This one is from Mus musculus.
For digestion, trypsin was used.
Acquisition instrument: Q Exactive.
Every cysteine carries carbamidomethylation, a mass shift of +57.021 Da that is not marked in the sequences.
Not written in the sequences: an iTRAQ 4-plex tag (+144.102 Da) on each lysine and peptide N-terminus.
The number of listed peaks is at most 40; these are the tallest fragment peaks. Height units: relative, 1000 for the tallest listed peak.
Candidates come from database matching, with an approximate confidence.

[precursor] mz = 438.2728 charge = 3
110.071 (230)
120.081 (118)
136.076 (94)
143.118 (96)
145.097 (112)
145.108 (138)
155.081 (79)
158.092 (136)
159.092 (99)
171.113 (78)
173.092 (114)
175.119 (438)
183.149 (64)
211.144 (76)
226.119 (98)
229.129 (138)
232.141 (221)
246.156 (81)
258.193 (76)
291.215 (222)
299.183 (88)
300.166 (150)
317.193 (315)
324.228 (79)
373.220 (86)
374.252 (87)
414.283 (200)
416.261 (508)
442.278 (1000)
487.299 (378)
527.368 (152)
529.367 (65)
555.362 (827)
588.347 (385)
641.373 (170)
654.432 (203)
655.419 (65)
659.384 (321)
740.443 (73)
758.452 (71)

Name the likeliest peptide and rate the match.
{"SPILVATAVAAR": "99%"}

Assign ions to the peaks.
175.119 is y1, 246.156 is y2, 317.193 is y3, 416.261 is y4, 487.299 is y5, 588.347 is y6, 659.384 is y7, 758.452 is y8, 232.141 is b1, 442.278 is b3, 555.362 is b4, 654.432 is b5, 158.092 is y1-NH3, 229.129 is y2-NH3, 299.183 is y3-H2O, 300.166 is y3-NH3, 641.373 is y7-H2O, 740.443 is y8-H2O, 414.283 is a3, 527.368 is a4, 143.118 is internal VA-CO, 145.097 is internal AT-CO, 155.081 is internal AT-H2O, 171.113 is internal VA, 173.092 is internal AT, 183.149 is internal PI-CO, 211.144 is internal PI, 324.228 is internal PIL, 145.108 is tag ion

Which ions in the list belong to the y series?
y1, y2, y3, y4, y5, y6, y7 and y8.

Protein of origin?
Putative ATP-dependent RNA helicase Pl10 (D1Pas1, P16381), residues 491 to 502 (not unique: other genes encoding it, 1).

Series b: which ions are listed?
b1, b3, b4 and b5.

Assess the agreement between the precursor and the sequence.
Calculated m/z 438.2738 implies an error of -2.3 ppm.